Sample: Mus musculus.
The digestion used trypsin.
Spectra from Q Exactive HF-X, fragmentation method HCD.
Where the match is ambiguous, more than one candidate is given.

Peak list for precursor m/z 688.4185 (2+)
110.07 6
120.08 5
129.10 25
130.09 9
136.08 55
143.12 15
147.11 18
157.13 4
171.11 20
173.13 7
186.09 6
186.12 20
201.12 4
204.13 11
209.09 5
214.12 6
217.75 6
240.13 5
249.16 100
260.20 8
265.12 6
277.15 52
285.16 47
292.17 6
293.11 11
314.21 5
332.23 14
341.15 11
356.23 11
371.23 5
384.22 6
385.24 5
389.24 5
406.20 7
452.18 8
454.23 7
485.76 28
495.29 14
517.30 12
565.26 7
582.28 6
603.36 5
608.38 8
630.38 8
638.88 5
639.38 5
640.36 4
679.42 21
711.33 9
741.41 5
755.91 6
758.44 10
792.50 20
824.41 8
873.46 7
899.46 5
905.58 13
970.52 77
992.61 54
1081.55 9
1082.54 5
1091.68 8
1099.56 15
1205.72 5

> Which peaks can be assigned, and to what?
147.11 = y1 +K, 204.13 = y2 +G, 332.23 = y3 +K, 495.29 = y4 +Y, 608.38 = y5 +L, 679.42 = y6 +A, 792.50 = y7 +L, 905.58 = y8 +L, 992.61 = y9 +S, 1091.68 = y10 +V, 1205.72 = y11 +N, 603.36 = y11^2, 638.88 = y12^2 +A, 171.11 = b2 +VA, 285.16 = b3 +N, 384.22 = b4 +V, 129.10 = y1-H2O, 130.09 = y1-NH3, 186.12 = y2-H2O, 454.23 = b5-NH3, 143.12 = a2, 356.23 = a4, 385.24 = SLLA internal, 136.08 = imm(Y), 639.38 = y12^2+i

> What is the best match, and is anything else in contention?
VANVSLLALYKGK (high, 99%)
Probable second peptide in the scan: LYEPDQLQELK/2 at m/z 688.36, with 260.20 = y2, 277.15 = b2, 389.24 = y3, 406.20 = b3, 517.30 = y4, 630.38 = y5, 758.44 = y6, 873.46 = y7, 970.52 = y8, 1099.56 = y9